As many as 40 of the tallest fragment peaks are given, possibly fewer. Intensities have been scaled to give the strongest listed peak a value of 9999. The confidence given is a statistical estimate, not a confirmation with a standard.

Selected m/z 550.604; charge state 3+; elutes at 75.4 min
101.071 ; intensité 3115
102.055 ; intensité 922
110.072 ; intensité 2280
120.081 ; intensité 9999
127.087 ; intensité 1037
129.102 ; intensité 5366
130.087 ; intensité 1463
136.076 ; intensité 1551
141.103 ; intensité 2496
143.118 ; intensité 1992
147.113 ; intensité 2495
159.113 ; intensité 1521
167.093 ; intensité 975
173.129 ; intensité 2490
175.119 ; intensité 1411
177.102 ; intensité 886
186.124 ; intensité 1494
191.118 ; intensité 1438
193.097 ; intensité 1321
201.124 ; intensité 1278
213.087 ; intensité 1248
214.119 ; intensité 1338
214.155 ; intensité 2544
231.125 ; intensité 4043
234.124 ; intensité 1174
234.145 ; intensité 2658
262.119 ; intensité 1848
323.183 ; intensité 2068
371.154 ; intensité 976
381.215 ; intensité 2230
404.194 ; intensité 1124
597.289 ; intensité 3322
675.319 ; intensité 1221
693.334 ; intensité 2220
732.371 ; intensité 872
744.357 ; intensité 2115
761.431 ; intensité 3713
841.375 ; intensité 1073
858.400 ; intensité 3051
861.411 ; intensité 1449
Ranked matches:
- [Carbamidomethyl]-KHPDASVNFSEFSK, 0.65
- KH[Carbamidomethyl]PDASVNFSEFSK, 0.05
Observed mass: 1648.790 Da
Annotation (first sequence):
147.113  y1
234.145  y2
381.215  y3
597.289  y5
744.357  y6
858.400  y7
186.124  b1
323.183  b2
693.334  b6
129.102  y1-H2O
130.087  y1-NH3
841.375  y7-NH3
675.319  b6-H2O
213.087  internal PD
214.119  internal VN
234.124  internal NF-CO
262.119  internal NF
371.154  internal PDAS
102.055  imm. E
110.072  imm. H
120.081  imm. F

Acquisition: This sample is of Homo sapiens origin. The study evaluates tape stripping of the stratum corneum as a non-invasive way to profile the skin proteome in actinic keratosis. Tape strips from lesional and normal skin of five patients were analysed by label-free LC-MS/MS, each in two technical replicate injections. Sample conditions: material: skin stratum corneum (tape strip); clinical group: actinic keratosis lesion. The digest was prepared with trypsin. Acquisition: HCD on Q Exactive.